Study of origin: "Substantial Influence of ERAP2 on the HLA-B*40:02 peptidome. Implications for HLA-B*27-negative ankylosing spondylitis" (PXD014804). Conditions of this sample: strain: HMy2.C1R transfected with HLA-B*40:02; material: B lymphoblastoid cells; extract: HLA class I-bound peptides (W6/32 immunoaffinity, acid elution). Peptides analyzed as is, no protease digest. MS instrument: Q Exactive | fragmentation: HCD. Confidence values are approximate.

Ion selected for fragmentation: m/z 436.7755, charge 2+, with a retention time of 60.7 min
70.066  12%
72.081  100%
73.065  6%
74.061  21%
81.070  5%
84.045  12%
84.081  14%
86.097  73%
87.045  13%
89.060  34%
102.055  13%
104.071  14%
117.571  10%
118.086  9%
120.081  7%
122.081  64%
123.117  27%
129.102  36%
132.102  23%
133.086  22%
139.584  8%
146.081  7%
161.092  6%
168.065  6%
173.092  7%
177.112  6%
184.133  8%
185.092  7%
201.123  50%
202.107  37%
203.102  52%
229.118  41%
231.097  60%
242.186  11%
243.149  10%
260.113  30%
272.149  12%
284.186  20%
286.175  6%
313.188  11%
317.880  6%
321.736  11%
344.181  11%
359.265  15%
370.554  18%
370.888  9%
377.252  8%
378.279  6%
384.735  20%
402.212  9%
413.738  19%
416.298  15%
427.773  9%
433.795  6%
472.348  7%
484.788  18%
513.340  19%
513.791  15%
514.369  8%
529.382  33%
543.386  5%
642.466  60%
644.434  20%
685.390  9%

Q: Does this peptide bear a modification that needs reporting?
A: No, none.

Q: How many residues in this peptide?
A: The peptide has 8 residues.

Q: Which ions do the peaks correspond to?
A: 132.102 y1 +L, 359.265 y3 +KV, 472.348 y4 +I, 543.386 y5 +A, 644.434 y6 +T, 229.118 b2 +VE, 201.123 a2, 427.773 precursor-18^2, 286.175 internal TAI, 72.081 immonium V, 74.061 immonium T, 84.045 immonium E-18, 84.081 immonium K-17, 86.097 immonium L/I, 102.055 immonium E

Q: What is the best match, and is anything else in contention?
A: VETAIKVL (99%)

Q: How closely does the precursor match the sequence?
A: Taking 436.7762 as the calculated m/z, the error equals -1.6 ppm.